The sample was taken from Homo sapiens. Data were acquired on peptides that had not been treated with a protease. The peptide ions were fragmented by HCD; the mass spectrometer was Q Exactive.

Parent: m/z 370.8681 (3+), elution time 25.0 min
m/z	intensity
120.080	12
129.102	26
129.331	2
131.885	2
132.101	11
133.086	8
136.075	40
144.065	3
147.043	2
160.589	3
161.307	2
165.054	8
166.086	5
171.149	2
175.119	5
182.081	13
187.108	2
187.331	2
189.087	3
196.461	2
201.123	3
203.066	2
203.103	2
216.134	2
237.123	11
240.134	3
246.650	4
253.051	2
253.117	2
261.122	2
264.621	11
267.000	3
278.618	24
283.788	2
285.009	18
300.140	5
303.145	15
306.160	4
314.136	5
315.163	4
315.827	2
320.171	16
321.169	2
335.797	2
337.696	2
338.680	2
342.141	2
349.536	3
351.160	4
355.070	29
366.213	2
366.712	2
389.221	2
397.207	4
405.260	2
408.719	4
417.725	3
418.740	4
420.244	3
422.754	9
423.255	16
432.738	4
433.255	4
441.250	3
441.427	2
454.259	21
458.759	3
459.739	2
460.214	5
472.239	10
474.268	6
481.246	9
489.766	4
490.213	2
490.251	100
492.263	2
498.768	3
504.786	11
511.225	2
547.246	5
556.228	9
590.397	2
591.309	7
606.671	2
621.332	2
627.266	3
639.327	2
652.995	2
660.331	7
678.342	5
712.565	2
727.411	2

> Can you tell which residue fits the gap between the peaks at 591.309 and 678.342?
The distance between the peaks is 87.033, which fits the residue mass of serine (S), 87.032.

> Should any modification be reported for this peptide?
Nope.

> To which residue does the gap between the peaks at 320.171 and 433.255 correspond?
The gap comes to 113.084. The residue that fits is leucine or isoleucine (L/I), residue mass 113.084.

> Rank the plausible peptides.
* YRLSTRSDL	almost certain, 99%

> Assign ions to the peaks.
490.251,b8++
136.075,imm(Y)
320.171,b2
303.145,b2-NH3
132.101,y1
237.123,y4-NH3++
481.246,b8-H2O++
660.331,y6-H2O
591.309,y5
474.268,y8++
678.342,y6
460.214,internal TRSD
432.738,b7++
433.255,b3
160.589,b2++
389.221,b6++
405.260,a3
621.332,b5

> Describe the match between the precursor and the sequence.
The theoretical value, m/z 370.8683, yields a relative error of -0.4 ppm.

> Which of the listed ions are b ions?
b2, b3, b5, b6, b7 and b8.